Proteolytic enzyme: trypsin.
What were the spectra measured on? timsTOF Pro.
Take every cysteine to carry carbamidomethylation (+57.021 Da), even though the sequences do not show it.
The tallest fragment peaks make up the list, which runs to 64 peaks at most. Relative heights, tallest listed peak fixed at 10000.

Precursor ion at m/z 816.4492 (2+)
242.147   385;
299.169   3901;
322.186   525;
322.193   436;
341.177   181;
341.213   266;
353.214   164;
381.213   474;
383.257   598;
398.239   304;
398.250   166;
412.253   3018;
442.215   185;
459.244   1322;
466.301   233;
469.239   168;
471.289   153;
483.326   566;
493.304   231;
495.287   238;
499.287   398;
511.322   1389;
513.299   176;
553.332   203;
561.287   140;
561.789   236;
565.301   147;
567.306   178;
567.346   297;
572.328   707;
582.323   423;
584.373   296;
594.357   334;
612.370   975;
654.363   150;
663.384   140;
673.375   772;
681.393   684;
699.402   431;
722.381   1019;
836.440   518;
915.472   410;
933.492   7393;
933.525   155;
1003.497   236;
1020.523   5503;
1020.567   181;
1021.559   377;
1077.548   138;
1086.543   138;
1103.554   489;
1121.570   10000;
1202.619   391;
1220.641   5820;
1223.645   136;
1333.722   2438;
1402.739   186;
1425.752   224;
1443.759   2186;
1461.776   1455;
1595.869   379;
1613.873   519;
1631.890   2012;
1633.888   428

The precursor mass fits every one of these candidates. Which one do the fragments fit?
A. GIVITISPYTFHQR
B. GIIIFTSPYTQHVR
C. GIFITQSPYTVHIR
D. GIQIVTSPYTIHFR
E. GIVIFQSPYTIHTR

Best fit: D
b and y ions matched in the spectrum: 1 for A, 1 for B, 1 for C, 17 for D and 1 for E.

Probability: 99%
What each peak is: 242.147: internal IQ | 299.169: b3+ | 322.186: y2+ | 412.253: b4+ | 442.215: y3-NH3+ | 459.244: y3+ | 483.326: a5+ | 511.322: b5+ | 561.287: y9++ | 572.328: y4+ | 584.373: a6+ | 594.357: b6-H2O+ | 612.370: b6+ | 673.375: y5+ | 681.393: b7-H2O+ | 699.402: b7+ | 722.381: y12-H2O++ | 836.440: y6+ | 915.472: y7-H2O+ | 933.492: y7+ | 1003.497: y8-NH3+ | 1020.523: y8+ | 1103.554: y9-H2O+ | 1121.570: y9+ | 1202.619: y10-H2O+ | 1220.641: y10+ | 1333.722: y11+ | 1443.759: y12-H2O+ | 1461.776: y12+ | 1631.890: parent+